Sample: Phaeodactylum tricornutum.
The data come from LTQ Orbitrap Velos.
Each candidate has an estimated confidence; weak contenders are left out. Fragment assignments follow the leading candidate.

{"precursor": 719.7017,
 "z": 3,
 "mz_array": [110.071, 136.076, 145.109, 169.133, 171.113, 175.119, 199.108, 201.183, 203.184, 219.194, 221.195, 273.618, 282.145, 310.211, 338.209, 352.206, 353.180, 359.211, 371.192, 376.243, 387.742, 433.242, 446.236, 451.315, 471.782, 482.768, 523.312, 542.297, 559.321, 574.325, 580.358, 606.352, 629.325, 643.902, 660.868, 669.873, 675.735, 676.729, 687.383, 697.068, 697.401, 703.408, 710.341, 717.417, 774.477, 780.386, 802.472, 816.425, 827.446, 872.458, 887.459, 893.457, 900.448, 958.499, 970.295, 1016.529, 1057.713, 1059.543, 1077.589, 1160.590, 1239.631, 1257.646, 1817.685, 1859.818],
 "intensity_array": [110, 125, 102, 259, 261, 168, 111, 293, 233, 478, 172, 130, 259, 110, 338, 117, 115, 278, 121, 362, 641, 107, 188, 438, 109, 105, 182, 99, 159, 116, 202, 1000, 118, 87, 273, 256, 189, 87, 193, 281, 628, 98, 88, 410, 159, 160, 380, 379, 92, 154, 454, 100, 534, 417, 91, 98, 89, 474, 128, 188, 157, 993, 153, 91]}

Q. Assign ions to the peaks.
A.
175.119 y1 +R
446.236 y4 +EAA
559.321 y5 +I
687.383 y6 +Q
816.425 y7 +E
887.459 y8 +A
958.499 y9 +A
1059.543 y10 +T
1160.590 y11 +T
1257.646 y12 +P
629.325 y12^2+
523.312 b2 +[iTRAQ8plex]-AF
900.448 b5 +T[Phospho]PV
542.297 y5-NH3
1239.631 y12-H2O
606.352 b3-H3PO4
703.408 b4-H3PO4
802.472 b5-H3PO4
872.458 a5
171.113 internal PT-CO
199.108 internal PT
353.180 internal EQI-H2O
371.192 internal EQI

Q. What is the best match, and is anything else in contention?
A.
1. [iTRAQ8plex]-AFT[Phospho]PVPTTAAEQIEAAR [99%]

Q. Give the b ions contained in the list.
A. b2 and b5.

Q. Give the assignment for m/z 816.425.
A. At m/z 816.425: y7, corresponding to the last 7 residues (EQIEAAR), charge 1+.

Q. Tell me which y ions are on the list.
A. y1, y4, y5, y6, y7, y8, y9, y10, y11 and y12.

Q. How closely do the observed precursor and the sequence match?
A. Theory gives m/z 719.7013; the error is then +0.5 ppm.